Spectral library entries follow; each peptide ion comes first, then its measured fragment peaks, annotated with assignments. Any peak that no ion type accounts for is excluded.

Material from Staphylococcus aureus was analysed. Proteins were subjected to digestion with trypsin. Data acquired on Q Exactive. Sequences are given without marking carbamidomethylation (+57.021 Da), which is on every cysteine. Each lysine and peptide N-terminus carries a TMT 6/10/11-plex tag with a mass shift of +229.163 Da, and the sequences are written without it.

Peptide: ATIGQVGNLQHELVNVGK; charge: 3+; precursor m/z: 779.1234
[101.071, 11] [imm. Q] [110.071, 100] [imm. H] [230.170, 47] [tag ion] [239.113, 9] [internal HE-CO] [249.098, 15] [internal HE-H2O] [267.108, 28] [internal HE] [301.207, 15] [b1] [362.181, 12] [internal HEL-H2O]
[376.275, 21] [y1] [380.192, 10] [internal HEL] [402.254, 22] [b2] [433.297, 92] [y2] [515.338, 30] [b3] [532.365, 42] [y3] [572.360, 21] [b4] [629.381, 9] [y4-NH3]
[646.407, 97] [y4] [672.423, 12] [a5] [700.418, 88] [b5] [745.475, 66] [y5] [799.486, 46] [b6] [856.508, 28] [b7] [858.560, 54] [y6] [970.550, 54] [b8]
[987.602, 33] [y7] [1083.633, 55] [b9] [1124.661, 28] [y8] [1211.694, 35] [b10] [1320.757, 10] [a11] [1331.729, 10] [b11-NH3] [1348.752, 32] [b11] [1449.800, 15] [a12]
[1460.769, 14] [b12-NH3] [1477.794, 65] [b12] [1590.877, 21] [b13]
Assignment confidence: 0.99

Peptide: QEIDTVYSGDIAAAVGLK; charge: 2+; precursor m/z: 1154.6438
[136.076, 7] [imm. Y] [230.170, 93] [tag ion] [330.233, 17] [a1] [358.228, 40] [b1] [376.275, 71] [y1] [423.151, 10] [internal YSGD] [459.276, 15] [a2] [487.271, 79] [b2]
[489.359, 23] [y2] [546.381, 97] [y3] [600.355, 32] [b3] [645.449, 44] [y4] [715.381, 100] [b4] [716.485, 36] [y5] [787.522, 26] [y6] [788.435, 8] [a5]
[798.419, 13] [b5-H2O] [816.429, 48] [b5] [858.560, 23] [y7] [887.502, 12] [a6] [897.487, 18] [b6-H2O] [915.497, 55] [b6] [971.644, 23] [y8] [1078.561, 27] [b7]
[1143.694, 12] [y10] [1165.592, 12] [b8] [1230.724, 17] [y11] [1337.641, 35] [b10] [1393.787, 20] [y12] [1450.726, 9] [b11] [1521.762, 12] [b12] [1592.800, 9] [b13]
[1663.837, 7] [b14]
Assignment confidence: 0.99